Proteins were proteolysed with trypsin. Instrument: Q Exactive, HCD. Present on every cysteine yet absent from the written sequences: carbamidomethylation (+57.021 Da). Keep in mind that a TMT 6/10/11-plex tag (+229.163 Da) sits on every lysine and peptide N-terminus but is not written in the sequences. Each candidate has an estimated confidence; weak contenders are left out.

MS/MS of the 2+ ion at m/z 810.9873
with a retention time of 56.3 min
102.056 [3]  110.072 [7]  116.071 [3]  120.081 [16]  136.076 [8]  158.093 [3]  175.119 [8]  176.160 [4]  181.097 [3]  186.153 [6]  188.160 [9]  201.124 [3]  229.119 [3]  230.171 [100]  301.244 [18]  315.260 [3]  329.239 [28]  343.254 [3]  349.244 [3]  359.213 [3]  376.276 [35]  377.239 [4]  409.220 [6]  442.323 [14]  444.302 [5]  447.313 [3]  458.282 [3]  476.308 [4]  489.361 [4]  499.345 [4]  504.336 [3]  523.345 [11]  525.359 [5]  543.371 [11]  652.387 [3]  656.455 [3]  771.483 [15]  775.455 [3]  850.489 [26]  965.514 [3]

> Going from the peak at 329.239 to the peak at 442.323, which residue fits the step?
Peak-to-peak difference 113.084; matches leucine or isoleucine (L/I), residue mass 113.084.

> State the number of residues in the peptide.
Residues: 10.

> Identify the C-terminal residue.
Lysine, symbol K.

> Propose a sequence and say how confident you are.
VLTIDPTEFK 99%

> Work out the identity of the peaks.
* 376.28 = y1
* 523.35 = y2
* 652.39 = y3
* 850.49 = y5
* 965.51 = y6
* 329.24 = b1
* 442.32 = b2
* 543.37 = b3
* 656.46 = b4
* 771.48 = b5
* 525.36 = b3-18
* 301.24 = a1
* 201.12 = internal ID-28
* 229.12 = internal ID
* 102.06 = immonium E
* 120.08 = immonium F
* 230.17 = whole tag